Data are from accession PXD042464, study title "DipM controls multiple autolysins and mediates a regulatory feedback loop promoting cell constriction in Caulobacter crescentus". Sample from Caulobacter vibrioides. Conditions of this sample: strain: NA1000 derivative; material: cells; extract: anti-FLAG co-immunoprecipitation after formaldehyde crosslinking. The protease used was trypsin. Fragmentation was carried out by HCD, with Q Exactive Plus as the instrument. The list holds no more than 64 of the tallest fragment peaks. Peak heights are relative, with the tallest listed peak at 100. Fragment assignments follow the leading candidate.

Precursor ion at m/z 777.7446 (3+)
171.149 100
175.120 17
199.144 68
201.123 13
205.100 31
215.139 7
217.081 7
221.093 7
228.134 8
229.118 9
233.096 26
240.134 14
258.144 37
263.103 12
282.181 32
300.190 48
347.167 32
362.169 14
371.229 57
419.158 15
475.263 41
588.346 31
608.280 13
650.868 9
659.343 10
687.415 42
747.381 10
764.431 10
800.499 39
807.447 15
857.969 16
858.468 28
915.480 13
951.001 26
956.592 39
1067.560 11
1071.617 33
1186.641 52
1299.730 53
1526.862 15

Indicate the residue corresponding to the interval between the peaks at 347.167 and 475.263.
With a residue mass of 128.095, lysine (K) matches the gap of 128.096.

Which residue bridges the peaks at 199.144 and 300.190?
It works out to 101.046, which fits threonine (T) (residue mass 101.048).

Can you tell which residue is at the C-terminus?
The residue is arginine (R).

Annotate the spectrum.
y1 +R = 175.12; y3 +GD = 347.17; y4 +K = 475.26; y5 +I = 588.35; y6 +V = 687.42; y7 +I = 800.50; y9 +GV = 956.59; y10 +D = 1071.62; y11 +D = 1186.64; y12 +I = 1299.73; y15 +GGI = 1526.86; y16++ +S = 807.45; y17++ +T = 857.97; y18++ +D = 915.48; y19++ +A = 951.00; b2 +VV = 199.14; b3 +T = 300.19; b3-H2O = 282.18; a2 = 171.15; internal VT = 201.12; internal TM-CO = 205.10; internal DT = 217.08; internal GGI = 228.13; internal ID = 229.12; internal TM = 233.10; internal TMAD = 419.16; y17++ isotope = 858.47

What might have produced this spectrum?
VVTMADTSGGIIDDGVIVIKGDR
Chance of being right: 0.99
Not ruled out: none